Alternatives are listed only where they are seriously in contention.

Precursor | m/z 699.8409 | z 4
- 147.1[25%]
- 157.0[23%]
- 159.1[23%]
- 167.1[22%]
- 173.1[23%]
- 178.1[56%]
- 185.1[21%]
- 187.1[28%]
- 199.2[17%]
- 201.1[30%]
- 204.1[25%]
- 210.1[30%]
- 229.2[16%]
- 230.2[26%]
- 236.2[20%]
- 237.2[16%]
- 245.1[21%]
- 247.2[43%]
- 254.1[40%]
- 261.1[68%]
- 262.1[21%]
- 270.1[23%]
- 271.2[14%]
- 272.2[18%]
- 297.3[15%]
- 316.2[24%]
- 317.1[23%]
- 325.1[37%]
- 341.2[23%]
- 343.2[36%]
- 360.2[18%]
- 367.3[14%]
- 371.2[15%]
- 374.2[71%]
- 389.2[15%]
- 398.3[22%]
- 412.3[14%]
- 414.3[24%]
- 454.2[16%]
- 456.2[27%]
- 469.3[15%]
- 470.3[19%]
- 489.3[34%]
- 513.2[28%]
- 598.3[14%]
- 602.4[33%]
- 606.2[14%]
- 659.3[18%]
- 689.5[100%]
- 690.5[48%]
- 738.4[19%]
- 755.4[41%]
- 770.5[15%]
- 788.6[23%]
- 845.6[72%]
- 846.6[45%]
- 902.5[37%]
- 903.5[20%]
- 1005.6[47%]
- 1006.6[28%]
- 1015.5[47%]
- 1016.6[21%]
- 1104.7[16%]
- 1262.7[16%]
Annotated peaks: {"y7+": 689.5, "y9+": 845.6, "y4+": 374.2, "y3+": 261.1, "y7+ isotope": 690.5, "y10+": 1005.6, "b9+": 1015.5, "y9+ isotope": 846.6, "b7+": 755.4, "b8+": 902.5, "y5+": 489.3, "y6+": 602.4, "y10+ isotope": 1006.6, "b5+": 513.2, "y1+": 147.1, "y2+": 204.1, "b3+": 270.1, "y8+": 788.6, "b4+": 398.3, "b9+ isotope": 1016.6, "b8+ isotope": 903.5, "b7-NH3+": 738.4, "y11+": 1104.7, "y13+": 1262.7, "y8-H2O+": 770.5}
Rank 1: GPDQDIEFIYTAPSSAVC[Carbamidomethyl]GVSLDIGGK 99%
PTMs: carbamidomethylation on C18 | Elemental formula: C122H190N30O43S | Mass error: +0.8 ppm | Share of listed intensity explained: 51% | Observed mass: 2795.334 Da | Order not fixed by the main ion series: G1-D3, I6-E7, Y10-S14, S15-A16

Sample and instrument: The digest was prepared with trypsin. Fragmentation was carried out by HCD. MS2 resolution: low (0.5 m/z tolerance).